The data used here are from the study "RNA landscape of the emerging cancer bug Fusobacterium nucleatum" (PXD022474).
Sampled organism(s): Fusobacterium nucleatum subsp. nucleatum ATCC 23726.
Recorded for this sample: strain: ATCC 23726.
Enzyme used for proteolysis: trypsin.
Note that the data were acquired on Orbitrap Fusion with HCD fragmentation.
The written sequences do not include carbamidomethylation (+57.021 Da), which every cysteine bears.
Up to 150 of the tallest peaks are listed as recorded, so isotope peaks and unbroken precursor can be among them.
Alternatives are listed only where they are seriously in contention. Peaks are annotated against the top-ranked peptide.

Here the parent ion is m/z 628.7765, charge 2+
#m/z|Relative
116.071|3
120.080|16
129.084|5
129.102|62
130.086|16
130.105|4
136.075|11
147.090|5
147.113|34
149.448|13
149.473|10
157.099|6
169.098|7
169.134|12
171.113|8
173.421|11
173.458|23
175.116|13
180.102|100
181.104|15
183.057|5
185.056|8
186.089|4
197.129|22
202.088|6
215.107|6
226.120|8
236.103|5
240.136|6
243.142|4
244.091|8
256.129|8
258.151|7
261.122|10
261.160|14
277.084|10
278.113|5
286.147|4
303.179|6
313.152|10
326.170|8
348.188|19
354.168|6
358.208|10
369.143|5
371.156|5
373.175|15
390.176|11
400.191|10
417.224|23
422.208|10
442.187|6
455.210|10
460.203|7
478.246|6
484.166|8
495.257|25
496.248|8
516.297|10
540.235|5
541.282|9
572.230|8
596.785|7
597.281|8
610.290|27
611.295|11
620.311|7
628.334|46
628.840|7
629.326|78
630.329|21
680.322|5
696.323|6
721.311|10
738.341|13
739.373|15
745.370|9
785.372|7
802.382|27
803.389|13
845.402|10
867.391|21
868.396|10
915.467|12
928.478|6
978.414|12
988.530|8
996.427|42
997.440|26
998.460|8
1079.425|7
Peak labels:
* 129.102 = y1-H2O
* 996.427 = y8
* 147.113 = y1
* 610.290 = y5
* 495.257 = y4
* 197.129 = b2-CH4SO
* 867.391 = y7
* 348.188 = y3
* 120.080 = imm F
* 130.086 = y1-NH3
* 261.160 = y2
* 738.341 = y6
* 978.414 = y8-H2O
* 611.295 = y5 M+1
* 390.176 = b3
* 455.210 = b4-CH4SO
* 721.311 = y6-NH3
* 261.122 = b2
* 868.396 = y7 M+1
* 572.230 = y9++
* 326.170 = b3-CH4SO
* 540.235 = y9-CH4SO++
* 130.105 = y1-H2O M+1
Sequence: LM[+15.9949]EEQDFSNK [99%]
Formula: C52H81N13O21S; Precursor mass error: -0.5 ppm; Explained intensity: 33%; Bonds covered: 9 of 9; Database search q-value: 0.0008; Precursor neutral mass: 1255.538 Da; Order not shown by the fragments: none